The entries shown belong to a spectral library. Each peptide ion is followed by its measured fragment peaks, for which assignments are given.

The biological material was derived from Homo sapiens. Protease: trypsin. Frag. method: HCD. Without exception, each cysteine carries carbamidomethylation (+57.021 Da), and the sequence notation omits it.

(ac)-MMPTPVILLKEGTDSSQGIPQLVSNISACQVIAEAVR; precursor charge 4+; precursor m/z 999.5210
(104.053,63.8)(imm(M)) (120.081,5.9) (171.112,17.2)(internal GI) (175.118,19.5)(y_1)
(197.128,7.5)(internal PV) (199.107,20.6)(internal PT) (226.118,30.3)(internal PQ) (261.123,8.9)
(274.186,8.3)(y_2) (305.098,14.8)(b_2) (310.210,6.5)(internal PVI) (330.146,7.8)(internal MPT)
(339.201,34.7)(internal IPQ) (345.223,19.8)(y_3) (395.227,12.3)(internal PTPV) (410.276,6.5)
(423.293,6.2)(internal PVIL) (438.270,24.7)(internal PQLV) (474.266,17.0)(y_4) (503.197,7.1)(b_4)
(508.315,9.6)(internal PTPVI) (523.276,7.0)(y_9^2+) (525.302,7.1)(internal PQLVS) (545.303,37.9)(y_5)
(621.410,8.5) (639.345,12.9)(b_11-H2O^2+) (658.387,37.9)(y_6) (713.378,7.2)
(734.479,9.4) (752.430,24.6) (757.455,18.3)(y_7) (812.426,17.7)
(860.476,5.8) (868.976,9.7) (869.473,11.9) (885.513,13.6)(y_8)
(922.491,15.8) (964.475,9.0)(b_18^2+) (969.511,8.9)(y_18-NH3^2+) (978.020,30.4)(y_18^2+)
(1001.227,9.1) (1001.517,11.8) (1003.465,14.5) (1038.567,8.4)(b_9)
(1045.544,27.9)(y_9) (1073.083,6.8) (1073.591,9.8) (1116.571,33.2)(y_10)
(1130.102,10.0) (1203.618,100.0)(y_11) (1204.155,23.2) (1229.631,8.6)
(1253.172,9.0) (1297.657,7.4) (1316.696,10.7)(y_12) (1430.735,10.8)(y_13)
(1517.770,30.4)(y_14) (1538.825,9.7) (1539.844,10.6) (1616.849,7.8)(y_15)
(1617.810,7.2) (1736.940,17.0) (1955.061,6.6) (1956.049,10.1)
Conf.: 0.99